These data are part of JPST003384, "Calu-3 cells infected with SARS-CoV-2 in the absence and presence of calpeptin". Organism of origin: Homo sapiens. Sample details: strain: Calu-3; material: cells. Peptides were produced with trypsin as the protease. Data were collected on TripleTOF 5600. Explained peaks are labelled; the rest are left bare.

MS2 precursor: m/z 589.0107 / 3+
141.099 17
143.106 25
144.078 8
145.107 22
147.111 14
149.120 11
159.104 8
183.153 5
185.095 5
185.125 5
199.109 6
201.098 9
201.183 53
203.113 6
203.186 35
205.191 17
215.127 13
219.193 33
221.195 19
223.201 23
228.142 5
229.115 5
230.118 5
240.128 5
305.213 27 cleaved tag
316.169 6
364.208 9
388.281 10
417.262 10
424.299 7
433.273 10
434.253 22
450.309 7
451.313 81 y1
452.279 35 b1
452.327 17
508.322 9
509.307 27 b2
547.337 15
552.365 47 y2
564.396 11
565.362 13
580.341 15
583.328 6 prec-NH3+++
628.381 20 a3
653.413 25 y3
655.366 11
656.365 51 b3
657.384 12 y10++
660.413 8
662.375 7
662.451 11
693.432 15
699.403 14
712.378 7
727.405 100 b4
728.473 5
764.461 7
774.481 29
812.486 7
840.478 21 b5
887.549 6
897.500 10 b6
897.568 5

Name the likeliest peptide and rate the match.
[iTRAQ8plex]-FGFAIGSQTTK[iTRAQ8plex]
Reliability: confident

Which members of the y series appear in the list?
y1, y2, y3 and y10.

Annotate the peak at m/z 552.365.
m/z 552.365: y2, the last 2 residues (TK), charge 1+.

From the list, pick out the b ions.
b1, b2, b3, b4, b5 and b6.